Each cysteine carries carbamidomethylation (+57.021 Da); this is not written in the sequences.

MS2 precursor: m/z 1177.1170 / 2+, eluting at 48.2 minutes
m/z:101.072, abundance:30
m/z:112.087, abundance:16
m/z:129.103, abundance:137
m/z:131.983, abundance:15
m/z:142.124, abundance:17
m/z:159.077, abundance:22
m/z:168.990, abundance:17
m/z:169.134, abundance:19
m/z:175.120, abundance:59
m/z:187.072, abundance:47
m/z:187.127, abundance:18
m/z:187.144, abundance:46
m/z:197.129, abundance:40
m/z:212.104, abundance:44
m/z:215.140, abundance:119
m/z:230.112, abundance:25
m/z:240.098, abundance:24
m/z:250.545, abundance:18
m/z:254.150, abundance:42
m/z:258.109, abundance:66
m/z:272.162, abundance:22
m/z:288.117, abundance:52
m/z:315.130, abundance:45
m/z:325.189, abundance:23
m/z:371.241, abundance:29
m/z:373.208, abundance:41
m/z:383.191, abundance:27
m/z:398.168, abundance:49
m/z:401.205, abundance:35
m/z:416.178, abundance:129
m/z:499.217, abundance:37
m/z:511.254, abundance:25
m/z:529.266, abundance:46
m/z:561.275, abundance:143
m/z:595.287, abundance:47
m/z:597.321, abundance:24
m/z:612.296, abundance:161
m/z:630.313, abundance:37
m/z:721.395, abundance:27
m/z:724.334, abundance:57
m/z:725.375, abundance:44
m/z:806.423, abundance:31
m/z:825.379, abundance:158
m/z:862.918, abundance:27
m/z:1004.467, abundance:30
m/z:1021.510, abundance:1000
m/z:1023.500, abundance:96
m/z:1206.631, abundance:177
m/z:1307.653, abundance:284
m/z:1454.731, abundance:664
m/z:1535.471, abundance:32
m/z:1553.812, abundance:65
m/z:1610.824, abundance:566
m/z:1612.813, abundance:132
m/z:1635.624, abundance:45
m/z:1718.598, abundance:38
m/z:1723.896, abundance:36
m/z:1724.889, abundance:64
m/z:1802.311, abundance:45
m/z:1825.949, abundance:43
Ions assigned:
ion	m/z
y1 +R	175.120
y6	561.275
y7 +Y	724.334
y8 +T	825.379
y10 +PV	1021.510
y12 +GK	1206.631
y13 +T	1307.653
y14 +F	1454.731
y15 +V	1553.812
y16 +G	1610.824
y17 +I	1723.896
b2 +LT	215.140
b3 +G	272.162
b4 +E	401.205
b5 +Q	529.266
b6 +T	630.313
y10-NH3	1004.467
b2-H2O	197.129
b3-H2O	254.150
b4-H2O	383.191
b5-H2O	511.254
b6-H2O	612.296
b7-H2O	725.375
a2	187.144
a4	373.208
int(TG)	159.077
int(GE)	187.072
int(QT-H2O)	212.104
int(QT)	230.112
int(EQ-H2O)	240.098
int(EQ)	258.109
int(GEQ)	315.130
int(TGEQ)	416.178
imm. Q	101.072
imm. R-NH3	112.087
y17 13C	1724.889
Proposed sequence: LTGEQTIGVFTGKPVTYGGSQGR
How sure: near certain
Elemental formula: C103H165N29O34
Calculated mass: 2352.2074 Da
Matched intensity: 81%
Bonds covered: 15 of 22
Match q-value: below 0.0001

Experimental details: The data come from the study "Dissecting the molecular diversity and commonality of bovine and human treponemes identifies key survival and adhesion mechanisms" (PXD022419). Sample conditions: material: cell pellet. Enzymatic digestion was performed using trypsin. Instrument = Q Exactive.